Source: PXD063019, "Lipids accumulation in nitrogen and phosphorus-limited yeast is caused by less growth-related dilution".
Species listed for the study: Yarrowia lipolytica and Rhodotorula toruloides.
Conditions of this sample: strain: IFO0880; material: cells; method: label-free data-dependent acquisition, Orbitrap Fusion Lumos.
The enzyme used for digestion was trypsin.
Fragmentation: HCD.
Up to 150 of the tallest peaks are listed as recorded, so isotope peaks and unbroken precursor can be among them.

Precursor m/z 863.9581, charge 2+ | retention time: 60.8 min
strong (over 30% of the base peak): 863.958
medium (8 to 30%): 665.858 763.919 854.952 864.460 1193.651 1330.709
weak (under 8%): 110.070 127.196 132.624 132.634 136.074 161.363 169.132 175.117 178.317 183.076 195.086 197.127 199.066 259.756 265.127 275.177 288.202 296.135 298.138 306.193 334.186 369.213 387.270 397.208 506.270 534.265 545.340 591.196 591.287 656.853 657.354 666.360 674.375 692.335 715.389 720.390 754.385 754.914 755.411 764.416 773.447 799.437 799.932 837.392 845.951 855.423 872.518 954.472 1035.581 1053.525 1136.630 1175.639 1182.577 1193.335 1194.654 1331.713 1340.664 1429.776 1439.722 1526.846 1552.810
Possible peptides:
1) (+42.01)-SAPVHGTYVVESAVIR: 0.99
Modified residues: acetylation on the N-terminus
Formula: C77H123N21O24
Calculated monoisotopic mass: 1725.9050 Da
Precursor error: -1.9 ppm
Bond coverage: 14 of 15
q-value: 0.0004
Precursor neutral mass: 1725.902 Da
Peaks accounted for: [(863.958, "precursor²⁺"), (1193.651, "y11"), (864.460, "precursor²⁺ isotope"), (665.858, "y12²⁺"), (763.919, "y14²⁺"), (854.952, "precursor-H2O²⁺"), (1330.709, "y12"), (1035.581, "y9"), (1136.630, "y10"), (534.265, "b5"), (110.070, "Imm-H"), (799.437, "y15²⁺"), (298.138, "b3"), (872.518, "y8"), (656.853, "y12-H2O²⁺"), (773.447, "y7"), (754.914, "y14-H2O²⁺"), (1429.776, "y13"), (506.270, "a5"), (175.117, "y1"), (545.340, "y5"), (591.287, "b6"), (692.335, "b7"), (169.132, "internal PV-CO"), (674.375, "y6"), (666.360, "y12²⁺ isotope"), (954.472, "b9"), (1194.654, "y11 isotope"), (334.186, "internal PVH"), (397.208, "b4"), (1331.713, "y12 isotope"), (195.086, "internal HG"), (1175.639, "y11-H2O"), (1526.846, "y14"), (764.416, "y14²⁺ isotope"), (1182.577, "b11"), (197.127, "internal PV"), (1053.525, "b10"), (715.389, "y13²⁺"), (837.392, "b8-H2O"), (369.213, "a4"), (1439.722, "b14"), (296.135, "internal HGT"), (799.932, "y15²⁺ isotope"), (183.076, "b2-H2O"), (755.411, "y14-H2O²⁺ isotope"), (657.354, "y12-H2O²⁺ isotope"), (1552.810, "b15"), (387.270, "y3"), (288.202, "y2"), (136.074, "Imm-Y")]